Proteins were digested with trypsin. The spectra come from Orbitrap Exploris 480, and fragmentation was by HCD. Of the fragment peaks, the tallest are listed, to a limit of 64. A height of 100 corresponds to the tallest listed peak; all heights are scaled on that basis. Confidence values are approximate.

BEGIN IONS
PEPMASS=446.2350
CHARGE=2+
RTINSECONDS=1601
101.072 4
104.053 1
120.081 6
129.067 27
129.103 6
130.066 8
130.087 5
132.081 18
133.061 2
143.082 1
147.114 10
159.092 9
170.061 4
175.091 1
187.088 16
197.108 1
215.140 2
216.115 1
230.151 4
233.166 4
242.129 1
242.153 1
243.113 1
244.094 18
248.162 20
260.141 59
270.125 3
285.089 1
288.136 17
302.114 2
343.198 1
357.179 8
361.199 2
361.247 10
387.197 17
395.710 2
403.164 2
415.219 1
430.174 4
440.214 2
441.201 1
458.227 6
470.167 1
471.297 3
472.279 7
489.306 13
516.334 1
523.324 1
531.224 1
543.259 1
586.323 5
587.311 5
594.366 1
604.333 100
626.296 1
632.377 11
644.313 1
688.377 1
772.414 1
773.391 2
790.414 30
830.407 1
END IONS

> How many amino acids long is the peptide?
7 amino acid residues.

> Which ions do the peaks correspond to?
y1 +K = 147.114, y2 +T = 248.162, y3 +L = 361.247, y4 +Q = 489.306, y5 +D = 604.333, y6 +W = 790.414, y6²⁺ = 395.710, b2 +TW = 288.136, b3 +D = 403.164, b4 +Q = 531.224, b5 +L = 644.313, y1-H2O = 129.103, y1-NH3 = 130.087, y2-H2O = 230.151, y4-H2O = 471.297, y4-NH3 = 472.279, y5-H2O = 586.323, y5-NH3 = 587.311, y6-NH3 = 773.391, y6-NH3²⁺ = 387.197, b2-H2O = 270.125, b5-H2O = 626.296, a2 = 260.141, LT internal = 215.140, QL internal = 242.153, DQ internal = 244.094, WD internal = 302.114, QLT internal = 343.198, DQL internal = 357.179, WDQ internal = 430.174, DQLT internal = 458.227, WDQL internal = 543.259, Q immonium = 101.072, W immonium = 159.092

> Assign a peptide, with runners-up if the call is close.
- TWDQLTK (confidence 0.99)

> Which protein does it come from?
Dimethyl sulfoxide reductase DmsA (DEACI_1722, A0A8S0WHC7), residues 628 to 634.

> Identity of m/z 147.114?
m/z 147.114 represents y1, namely the last residue (K), charge 1+.